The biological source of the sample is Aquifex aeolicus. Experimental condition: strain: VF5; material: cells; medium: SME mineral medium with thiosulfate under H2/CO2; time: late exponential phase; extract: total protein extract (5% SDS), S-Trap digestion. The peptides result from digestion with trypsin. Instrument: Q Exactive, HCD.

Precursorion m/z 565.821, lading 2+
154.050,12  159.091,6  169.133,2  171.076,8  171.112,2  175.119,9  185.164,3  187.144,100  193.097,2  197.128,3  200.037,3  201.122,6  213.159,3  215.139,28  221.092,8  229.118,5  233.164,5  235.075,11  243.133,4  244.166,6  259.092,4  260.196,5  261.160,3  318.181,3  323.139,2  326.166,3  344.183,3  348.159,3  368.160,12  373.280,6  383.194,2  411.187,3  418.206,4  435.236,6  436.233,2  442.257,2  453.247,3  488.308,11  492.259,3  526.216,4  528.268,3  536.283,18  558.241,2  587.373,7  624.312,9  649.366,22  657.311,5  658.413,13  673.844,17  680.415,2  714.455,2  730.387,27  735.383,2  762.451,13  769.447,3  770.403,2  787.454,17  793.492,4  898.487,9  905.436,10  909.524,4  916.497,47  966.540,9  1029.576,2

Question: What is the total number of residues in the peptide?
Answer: Its length is 10 residues.

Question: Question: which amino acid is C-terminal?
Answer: Residue: lysine (K).

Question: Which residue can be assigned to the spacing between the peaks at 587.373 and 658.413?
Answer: Observed 71.040, residue mass 71.037, matched to alanine (A).

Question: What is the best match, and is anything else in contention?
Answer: {"TLEEAVDLLK": "confident, 99%"}

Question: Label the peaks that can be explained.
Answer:
260.196	y2+
373.280	y3+
488.308	y4+
587.373	y5+
658.413	y6+
787.454	y7+
916.497	y8+
1029.576	y9+
215.139	b2+
344.183	b3+
769.447	y7-H2O+
898.487	y8-H2O+
197.128	b2-H2O+
326.166	b3-H2O+
187.144	a2+
171.112	AV internal
201.122	DL-CO internal
229.118	DL internal
243.133	LE internal
259.092	EE internal

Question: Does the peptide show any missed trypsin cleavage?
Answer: It has none.